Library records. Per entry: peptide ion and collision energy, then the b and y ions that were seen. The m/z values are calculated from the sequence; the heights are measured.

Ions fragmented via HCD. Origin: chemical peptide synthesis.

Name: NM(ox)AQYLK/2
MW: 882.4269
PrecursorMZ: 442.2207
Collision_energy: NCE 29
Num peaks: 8
147.113 987 y1
260.197 232 y2
262.086 368 b2
385.199 68 y6^2+
423.260 311 y3
461.181 59 b4
551.319 491 y4
622.356 999 y5

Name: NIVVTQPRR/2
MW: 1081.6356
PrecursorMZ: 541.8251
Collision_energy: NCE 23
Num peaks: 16
175.119 790 y1
228.134 999 b2
327.203 910 b3
329.193 88 y5^2+
378.727 121 y6^2+
426.271 245 b4
428.262 968 y7^2+
428.273 968 y3
484.804 195 y8^2+
527.319 153 b5
556.331 134 y4
655.377 108 b6
657.379 423 y5
756.448 489 y6
855.516 340 y7
908.531 513 b8

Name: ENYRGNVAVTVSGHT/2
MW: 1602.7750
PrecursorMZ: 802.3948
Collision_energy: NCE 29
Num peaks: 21
257.124 545 y2
314.146 260 y3
401.178 595 y4
452.717 80 b8^2+
500.246 200 y5
502.251 61 b9^2+
552.775 117 b10^2+
563.257 59 b4
601.294 326 y6
700.362 107 y7
734.322 69 b6
737.873 110 y14^2+
742.866 620 b14^2+
771.400 391 y8
833.390 123 b7
904.427 222 b8
1003.496 511 b9
1104.543 224 b10
1203.612 525 b11
1290.644 333 b12
1347.665 999 b13

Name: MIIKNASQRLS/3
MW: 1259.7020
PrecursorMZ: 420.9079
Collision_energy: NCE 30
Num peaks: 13
106.050 327 y1
245.132 162 b2
375.235 80 y3
443.744 155 b8^2+
452.254 648 y8^2+
503.294 212 y4
508.796 519 y9^2+
565.338 241 y10^2+
590.326 452 y5
661.363 326 y6
775.406 999 y7
886.482 52 b8
903.501 240 y8

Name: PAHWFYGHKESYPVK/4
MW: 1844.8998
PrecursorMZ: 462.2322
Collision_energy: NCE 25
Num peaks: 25
147.113 540 y1
169.097 205 b2
246.621 126 b4^2+
306.156 999 b3
320.156 59 b5^2+
343.234 265 y3
375.519 219 b9^3+
401.687 67 b6^2+
418.533 207 b10^3+
425.737 186 y7^2+
452.231 71 y11^3+
492.235 191 b4
501.898 125 b12^3+
514.258 237 y12^3+
522.777 337 y9^2+
534.249 352 b13^3+
559.944 211 y13^3+
583.623 557 y14^3+
593.329 155 y5
604.309 834 y10^2+
639.304 108 b5
677.843 212 y11^2+
722.372 188 y6
752.344 164 b12^2+
770.883 132 y12^2+

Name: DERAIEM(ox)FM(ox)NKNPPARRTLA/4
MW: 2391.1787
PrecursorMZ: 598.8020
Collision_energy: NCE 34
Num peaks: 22
203.139 57 y2
236.611 26 b4^2+
245.077 221 b2
357.674 119 b6^2+
392.743 34 y7^2+
401.178 93 b3
413.242 47 y11^3+
431.192 122 b7^2+
441.269 389 y8^2+
462.254 146 y12^3+
472.215 263 b4
498.291 428 y9^2+
511.277 227 y13^3+
560.289 207 y14^3+
562.338 416 y10^2+
585.299 441 b5
619.360 999 y11^2+
692.878 325 y12^2+
714.342 623 b6
766.412 150 y13^2+
861.377 199 b7
1008.445 45 b8

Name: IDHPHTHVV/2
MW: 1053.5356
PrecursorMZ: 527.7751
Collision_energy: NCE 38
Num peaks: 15
118.086 38 y1
217.155 268 y2
229.118 117 b2
345.190 74 y6^2+
354.214 340 y3
366.177 999 b3
413.720 86 y7^2+
419.701 301 b7^2+
455.261 142 y4
471.233 65 y8^2+
600.289 174 b5
689.373 602 y6
701.337 269 b6
838.395 197 b7
941.459 67 y8

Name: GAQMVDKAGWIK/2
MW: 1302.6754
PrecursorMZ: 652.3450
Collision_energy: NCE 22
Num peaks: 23
129.066 71 b2
147.113 612 y1
257.124 731 b3
260.197 365 y2
388.165 411 b4
446.276 77 y3
487.233 421 b5
503.298 218 y4
522.750 81 b10^2+
524.286 286 y9^2+
574.335 303 y5
588.316 863 y10^2+
602.260 280 b6
623.834 150 y11^2+
702.430 792 y6
801.392 92 b8
817.457 999 y7
858.414 149 b9
916.525 911 y8
1044.493 541 b10
1047.566 667 y9
1157.577 597 b11
1175.624 66 y10